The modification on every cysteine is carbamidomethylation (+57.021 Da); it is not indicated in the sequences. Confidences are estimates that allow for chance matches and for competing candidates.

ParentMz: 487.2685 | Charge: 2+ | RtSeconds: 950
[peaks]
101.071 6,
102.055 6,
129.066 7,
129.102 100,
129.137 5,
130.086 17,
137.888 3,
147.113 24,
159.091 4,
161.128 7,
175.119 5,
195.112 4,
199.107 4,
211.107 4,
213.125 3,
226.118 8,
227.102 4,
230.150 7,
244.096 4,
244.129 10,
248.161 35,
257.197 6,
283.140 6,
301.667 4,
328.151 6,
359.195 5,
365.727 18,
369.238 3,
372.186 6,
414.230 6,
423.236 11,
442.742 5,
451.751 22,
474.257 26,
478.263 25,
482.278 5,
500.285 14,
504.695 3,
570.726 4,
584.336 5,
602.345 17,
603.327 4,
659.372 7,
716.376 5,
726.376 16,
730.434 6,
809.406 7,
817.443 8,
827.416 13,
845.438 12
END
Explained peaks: 147.113: y1 | 248.161: y2 | 474.257: y4 | 602.345: y5 | 730.434: y6 | 365.727: y6++ | 423.236: y7++ | 451.751: y8++ | 129.066: b2 | 244.096: b3 | 372.186: b4 | 500.285: b5 | 726.376: b7 | 827.416: b8 | 129.102: y1-H2O | 130.086: y1-NH3 | 230.150: y2-H2O | 359.195: y3-H2O | 584.336: y5-H2O | 414.230: y7-H2O++ | 442.742: y8-H2O++ | 482.278: b5-H2O | 809.406: b8-H2O | 101.071: a2 | 478.263: precursor-H2O++ | 199.107: internal PE-CO | 227.102: internal PE | 244.129: internal DK | 257.197: internal KK | 328.151: internal PET | 102.055: imm(E)
ID: AGDKKPETK (prob. 0.99)
Elemental formula: C41H72N12O15
Matched intensity: 82%
Bond coverage: 7 of 8
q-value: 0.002
Protein: NADH dehydrogenase [ubiquinone] iron-sulfur protein 3, mitochondrial (Ndufs3, Q9DCT2)
Location: 255-263
Organism: Mus musculus
Peptide ends: one end was not made by the enzyme
Order taken from the database: P6-E7

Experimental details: Sample species: Mus musculus. Membrane preparations extracted with 100 mM Na2CO3 pH 11, pellets solubilized in ComplexioLyte91, short SDS-PAGE, in-gel tryptic digestion; nanoLC C18 reversed-phase, LTQ Orbitrap XL (also Q Exactive HF-X), label-free quantification. The sample: genotype: wild type; material: kidney; extract: integral membrane fraction (carbonate-extracted); time: adult. Protease for the digest: trypsin.